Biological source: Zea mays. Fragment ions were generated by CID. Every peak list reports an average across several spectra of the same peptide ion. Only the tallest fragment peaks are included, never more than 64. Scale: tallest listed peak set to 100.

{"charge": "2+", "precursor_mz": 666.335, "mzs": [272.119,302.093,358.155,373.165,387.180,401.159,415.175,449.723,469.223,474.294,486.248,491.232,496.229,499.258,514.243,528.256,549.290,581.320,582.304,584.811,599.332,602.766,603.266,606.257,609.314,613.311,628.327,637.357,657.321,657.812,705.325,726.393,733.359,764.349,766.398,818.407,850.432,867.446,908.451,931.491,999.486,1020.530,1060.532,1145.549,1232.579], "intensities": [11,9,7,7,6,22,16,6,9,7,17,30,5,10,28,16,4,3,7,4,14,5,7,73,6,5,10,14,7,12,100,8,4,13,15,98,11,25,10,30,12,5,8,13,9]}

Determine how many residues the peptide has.
Length: 13 residues.

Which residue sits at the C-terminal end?
It is arginine (R).

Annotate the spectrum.
272.119 is b(3), 302.093 is internal GDE, 358.155 is internal DEL, 373.165 is a(4), 401.159 is b(4), 415.175 is internal GDEL, 486.248 is a(5), 491.232 is y(5), 496.229 is b(5)-H2O, 514.243 is b(5), 606.257 is y(6), 609.314 is b(6)-H2O, 657.321 is precursor-H2O 2+, 657.812 is precursor-NH3 2+, 705.325 is y(7), 726.393 is b(7), 818.407 is y(8), 931.491 is y(9), 1060.532 is y(10), 1232.579 is y(12)

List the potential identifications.
VGDELLVDGGMAR - secure, 99%

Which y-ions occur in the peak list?
y5, y6, y7, y8, y9, y10 and y12.

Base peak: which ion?
m/z 705.325 represents y(7), namely the last 7 residues (VDGGMAR), charge 1+.

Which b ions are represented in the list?
b3, b4, b5 and b7.